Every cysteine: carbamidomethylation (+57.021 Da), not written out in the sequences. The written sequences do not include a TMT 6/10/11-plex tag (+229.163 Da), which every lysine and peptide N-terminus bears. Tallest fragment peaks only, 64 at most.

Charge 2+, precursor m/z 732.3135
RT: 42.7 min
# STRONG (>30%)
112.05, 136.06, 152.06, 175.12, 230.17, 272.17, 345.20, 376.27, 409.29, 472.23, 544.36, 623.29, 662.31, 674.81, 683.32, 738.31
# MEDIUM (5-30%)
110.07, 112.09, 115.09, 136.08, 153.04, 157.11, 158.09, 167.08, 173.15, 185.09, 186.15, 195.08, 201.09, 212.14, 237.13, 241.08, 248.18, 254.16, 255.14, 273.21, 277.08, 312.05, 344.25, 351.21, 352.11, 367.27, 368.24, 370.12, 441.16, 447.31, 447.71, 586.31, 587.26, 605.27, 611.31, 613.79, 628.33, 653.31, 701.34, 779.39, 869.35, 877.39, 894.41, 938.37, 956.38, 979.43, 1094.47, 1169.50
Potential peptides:
1. RDYDDMS[Phospho]PR [0.50]
2. DYDDMS[Phospho]RPR [0.10]
3. DYDDMS[Phospho]PRR [0.10]
Observed mass: 1462.612 Da
Matched peaks for the first candidate: 175.12: y1+, 272.17: y2+, 779.39: b4+, 894.41: b5+, 447.71: b5++, 157.11: y1-H2O+, 158.09: y1-NH3+, 254.16: y2-H2O+, 255.14: y2-NH3+, 472.23: y4-H3PO4+, 587.26: y5-H3PO4+, 877.39: b5-NH3+, 1094.47: b7-H3PO4+, 683.32: p-H3PO4++, 112.09: imm(R-NH3), 136.08: imm(Y), 230.17: intact tag

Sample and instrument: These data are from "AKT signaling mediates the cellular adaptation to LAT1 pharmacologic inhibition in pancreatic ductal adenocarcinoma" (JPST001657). The sample was taken from Homo sapiens. For digestion, trypsin was used. Instrument for these spectra: Q Exactive.